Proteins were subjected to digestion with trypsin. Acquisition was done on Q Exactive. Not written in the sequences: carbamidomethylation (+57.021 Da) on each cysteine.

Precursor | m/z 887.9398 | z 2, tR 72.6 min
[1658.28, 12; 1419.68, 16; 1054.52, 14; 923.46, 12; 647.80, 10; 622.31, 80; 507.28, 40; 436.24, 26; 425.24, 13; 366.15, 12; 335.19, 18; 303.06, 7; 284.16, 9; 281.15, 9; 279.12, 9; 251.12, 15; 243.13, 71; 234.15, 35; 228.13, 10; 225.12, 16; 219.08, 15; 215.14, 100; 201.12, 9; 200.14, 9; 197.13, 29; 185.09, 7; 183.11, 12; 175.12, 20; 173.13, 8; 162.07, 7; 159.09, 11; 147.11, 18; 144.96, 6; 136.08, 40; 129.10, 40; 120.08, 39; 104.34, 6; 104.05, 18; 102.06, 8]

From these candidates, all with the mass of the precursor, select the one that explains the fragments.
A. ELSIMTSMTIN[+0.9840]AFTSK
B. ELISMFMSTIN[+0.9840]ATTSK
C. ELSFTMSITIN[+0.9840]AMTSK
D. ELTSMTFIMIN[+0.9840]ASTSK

It is B, ELISMFMSTIN[+0.9840]ATTSK. Matched b and y ion counts: 4 for A, 9 for B, 4 for C and 6 for D.

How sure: 99%
Peaks accounted for: 102.06: a1; 104.05: immonium M; 120.08: immonium F; 129.10: y1-H2O; 147.11: y1; 173.13: internal IS-CO; 183.11: internal IS-H2O; 201.12: internal IS; 215.14: a2; 219.08: internal SM; 225.12: b2-H2O; 234.15: y2; 243.13: b2; 251.12: internal MF-CO; 279.12: internal MF; 335.19: y3; 366.15: internal SMF; 425.24: b4-H2O; 436.24: y4; 507.28: y5; 622.31: y6; 923.46: y9; 1054.52: y10